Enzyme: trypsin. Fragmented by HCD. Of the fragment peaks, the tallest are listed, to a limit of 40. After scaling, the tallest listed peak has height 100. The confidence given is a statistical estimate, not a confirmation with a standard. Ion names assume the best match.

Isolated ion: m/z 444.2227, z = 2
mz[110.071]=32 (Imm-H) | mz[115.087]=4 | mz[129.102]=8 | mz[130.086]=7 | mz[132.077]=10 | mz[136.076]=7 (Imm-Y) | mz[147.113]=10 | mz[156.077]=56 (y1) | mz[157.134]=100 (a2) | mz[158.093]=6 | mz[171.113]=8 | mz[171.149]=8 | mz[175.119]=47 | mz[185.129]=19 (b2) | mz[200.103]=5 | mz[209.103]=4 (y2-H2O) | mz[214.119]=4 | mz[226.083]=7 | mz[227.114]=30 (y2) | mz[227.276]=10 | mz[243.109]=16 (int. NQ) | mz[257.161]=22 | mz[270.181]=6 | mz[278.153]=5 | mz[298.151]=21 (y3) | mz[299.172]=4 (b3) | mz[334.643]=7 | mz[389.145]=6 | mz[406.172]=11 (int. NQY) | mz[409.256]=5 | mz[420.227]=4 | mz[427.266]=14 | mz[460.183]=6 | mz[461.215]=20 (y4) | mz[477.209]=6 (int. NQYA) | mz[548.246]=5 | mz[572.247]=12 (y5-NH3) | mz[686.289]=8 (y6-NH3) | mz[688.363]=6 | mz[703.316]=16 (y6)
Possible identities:
1) ALNQYAAH [0.99]
Mods: none
Chemical formula: C39H58N12O12
Bonds covered: 6 of 7
Neutral mass: 886.431 Da